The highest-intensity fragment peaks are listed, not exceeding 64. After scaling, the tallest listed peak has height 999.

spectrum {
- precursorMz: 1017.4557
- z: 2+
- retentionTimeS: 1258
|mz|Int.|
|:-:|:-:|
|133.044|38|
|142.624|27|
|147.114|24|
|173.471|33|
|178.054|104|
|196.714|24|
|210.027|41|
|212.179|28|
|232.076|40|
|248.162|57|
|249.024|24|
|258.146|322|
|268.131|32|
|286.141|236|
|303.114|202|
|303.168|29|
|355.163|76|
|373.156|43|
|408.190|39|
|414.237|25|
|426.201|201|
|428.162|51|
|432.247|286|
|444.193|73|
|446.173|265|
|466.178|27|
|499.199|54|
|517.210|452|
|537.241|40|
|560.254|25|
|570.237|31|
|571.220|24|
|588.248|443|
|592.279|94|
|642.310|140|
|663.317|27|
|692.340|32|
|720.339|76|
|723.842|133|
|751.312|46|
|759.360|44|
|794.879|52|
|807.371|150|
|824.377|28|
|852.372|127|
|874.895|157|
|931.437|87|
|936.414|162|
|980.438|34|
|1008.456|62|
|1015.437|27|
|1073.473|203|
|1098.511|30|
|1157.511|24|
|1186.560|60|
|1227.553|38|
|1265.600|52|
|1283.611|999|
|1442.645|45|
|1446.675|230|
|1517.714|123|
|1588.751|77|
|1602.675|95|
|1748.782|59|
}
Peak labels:
ion	m/z
y1	147.114
y2	248.162
y4	432.247
y5	592.279
y6	663.317
y7	720.339
y8	807.371
y9	936.414
y10	1073.473
y10(2+)	537.241
y11	1186.560
y12	1283.611
y12(2+)	642.310
y13	1446.675
y13(2+)	723.842
y14	1517.714
y14(2+)	759.360
y15	1588.751
y15(2+)	794.879
y16	1748.782
y16(2+)	874.895
y17(2+)	931.437
b2	286.141
b3	446.173
b4	517.210
b5	588.248
b6	751.312
b9	1098.511
b10	1227.553
b13	1442.645
b14	1602.675
y4-18	414.237
y12-18	1265.600
b2-18	268.131
b3-18	428.162
b4-18	499.199
b5-18	570.237
a2	258.146
a5	560.254
precursor-18(2+)	1008.456
int(C[Carbamidomethyl]A)	232.076
int(C[Carbamidomethyl]AA)	303.114
int(C[Carbamidomethyl]AAY)	466.178
imm C(cam)	133.044
Best candidate: [Carbamidomethyl]-DLC[Carbamidomethyl]AAYPLHESGAC[Carbamidomethyl]PSTK - 75% or D[Carbamidomethyl]LC[Carbamidomethyl]AAYPLHESGAC[Carbamidomethyl]PSTK - 15%
Positional isomers that this scan does not fully resolve.
Species: Kuenenia stuttgartiensis

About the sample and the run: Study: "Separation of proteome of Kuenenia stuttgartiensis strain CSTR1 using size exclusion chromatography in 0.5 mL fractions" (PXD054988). Species: Candidatus Kuenenia stuttgartensis. The sample: run type: fraction series; strain: CSTR1; material: cell extract; extract: size exclusion fraction F17 (0.5 mL); fraction: F17. Proteolysis: trypsin. Spectra were acquired by HCD fragmentation; the instrument was Orbitrap Fusion.